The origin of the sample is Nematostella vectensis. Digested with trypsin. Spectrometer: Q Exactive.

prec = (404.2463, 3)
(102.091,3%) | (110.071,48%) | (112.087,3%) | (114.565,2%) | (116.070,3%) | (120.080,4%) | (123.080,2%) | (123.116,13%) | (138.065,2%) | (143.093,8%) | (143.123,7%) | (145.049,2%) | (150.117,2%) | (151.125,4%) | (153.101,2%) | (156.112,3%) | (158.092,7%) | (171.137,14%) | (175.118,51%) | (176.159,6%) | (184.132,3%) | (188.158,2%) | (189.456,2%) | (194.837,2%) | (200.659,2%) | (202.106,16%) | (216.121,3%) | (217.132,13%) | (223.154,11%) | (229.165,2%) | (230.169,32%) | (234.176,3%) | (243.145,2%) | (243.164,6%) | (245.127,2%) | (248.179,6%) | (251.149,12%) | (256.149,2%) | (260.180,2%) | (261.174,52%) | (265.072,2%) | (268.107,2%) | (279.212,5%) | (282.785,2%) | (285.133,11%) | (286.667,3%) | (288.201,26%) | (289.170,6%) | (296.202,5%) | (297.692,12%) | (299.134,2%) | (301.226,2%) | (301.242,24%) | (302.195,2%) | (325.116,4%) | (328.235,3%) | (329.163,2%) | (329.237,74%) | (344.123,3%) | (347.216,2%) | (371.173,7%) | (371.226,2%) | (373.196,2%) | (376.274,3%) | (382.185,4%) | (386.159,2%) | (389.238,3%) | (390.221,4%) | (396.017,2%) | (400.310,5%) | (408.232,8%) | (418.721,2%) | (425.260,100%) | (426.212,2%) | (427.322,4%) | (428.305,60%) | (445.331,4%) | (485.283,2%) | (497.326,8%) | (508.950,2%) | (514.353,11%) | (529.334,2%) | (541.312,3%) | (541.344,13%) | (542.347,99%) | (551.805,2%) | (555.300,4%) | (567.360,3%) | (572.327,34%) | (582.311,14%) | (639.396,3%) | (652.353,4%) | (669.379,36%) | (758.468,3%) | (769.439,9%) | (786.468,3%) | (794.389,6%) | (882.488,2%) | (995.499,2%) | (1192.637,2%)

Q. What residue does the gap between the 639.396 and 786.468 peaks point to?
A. Peak-to-peak difference 147.072; matches phenylalanine (F), residue mass 147.068.

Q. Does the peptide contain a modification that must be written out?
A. Yes. Reportable: a TMT 6/10/11-plex tag on the N-terminus.

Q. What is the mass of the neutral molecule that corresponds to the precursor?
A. 1209.717 Da [(m/z − 1.00728) × 3].

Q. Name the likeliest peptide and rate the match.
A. (+229.16)-VVNPFHLR (confidence 0.99)

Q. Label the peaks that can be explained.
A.
110.071	Imm-H
112.087	Imm-R-NH3
120.080	Imm-F
158.092	y1-NH3
175.118	y1
217.132	int PF-CO
223.154	int HL-CO
230.169	tag ion
245.127	int PF
251.149	int HL
285.133	int FH
286.667	y4++
288.201	y2
301.242	a1
329.237	b1
382.185	int PFH
400.310	a2
408.232	y3-NH3
425.260	y3
428.305	b2
514.353	a3
542.347	b3
555.300	y4-NH3
572.327	y4
639.396	b4
652.353	y5-NH3
669.379	y5
758.468	a5
769.439	b5-NH3
786.468	b5
882.488	y7

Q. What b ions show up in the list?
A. b1, b2, b3, b4 and b5.